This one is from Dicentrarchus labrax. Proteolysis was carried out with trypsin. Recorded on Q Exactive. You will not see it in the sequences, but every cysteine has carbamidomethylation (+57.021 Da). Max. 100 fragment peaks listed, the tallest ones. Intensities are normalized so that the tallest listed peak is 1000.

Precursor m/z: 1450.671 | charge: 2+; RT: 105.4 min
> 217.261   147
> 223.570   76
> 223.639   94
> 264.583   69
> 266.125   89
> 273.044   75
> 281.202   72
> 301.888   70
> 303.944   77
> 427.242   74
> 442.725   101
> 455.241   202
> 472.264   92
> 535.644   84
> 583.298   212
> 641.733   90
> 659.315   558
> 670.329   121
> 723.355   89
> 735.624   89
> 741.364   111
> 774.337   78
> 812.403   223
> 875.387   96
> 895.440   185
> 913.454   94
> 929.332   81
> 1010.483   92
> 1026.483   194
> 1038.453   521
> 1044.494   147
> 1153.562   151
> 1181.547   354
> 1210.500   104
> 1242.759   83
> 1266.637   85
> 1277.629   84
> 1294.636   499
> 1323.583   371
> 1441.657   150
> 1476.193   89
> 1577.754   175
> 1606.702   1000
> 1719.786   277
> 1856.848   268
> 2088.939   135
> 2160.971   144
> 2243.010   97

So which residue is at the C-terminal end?
Arginine, i.e. R.

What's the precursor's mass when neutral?
Applying (m/z − 1.00728) × 2 yields 2899.327 Da.

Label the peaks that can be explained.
[(659.32, "y5"), (774.34, "y6 +D"), (875.39, "y7 +T"), (1038.45, "y8 +Y"), (1210.50, "y10 +GD"), (1323.58, "y11 +I"), (1606.70, "y14 +PAD"), (1719.79, "y15 +L"), (1856.85, "y16 +H"), (2088.94, "y18 +TM"), (455.24, "b4"), (583.30, "b5 +Q"), (670.33, "b6 +S"), (741.36, "b7 +A"), (812.40, "b8 +A"), (913.45, "b9 +T"), (1044.49, "b10 +M"), (1181.55, "b11 +H"), (1294.64, "b12 +L"), (1577.75, "b15 +PAD"), (723.36, "b7-H2O"), (895.44, "b9-H2O"), (1026.48, "b10-H2O"), (427.24, "a4"), (1153.56, "a11"), (1266.64, "a12"), (1441.66, "precursor-H2O^2"), (266.13, "int. HQ")]

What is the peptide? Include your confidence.
AFVHQSAATMHLPADIGDYTDFYSSR
ID confidence: near certain, 99%
Also possible: nothing close

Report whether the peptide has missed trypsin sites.
No, none.

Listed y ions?
y5, y6, y7, y8, y10, y11, y14, y15, y16 and y18.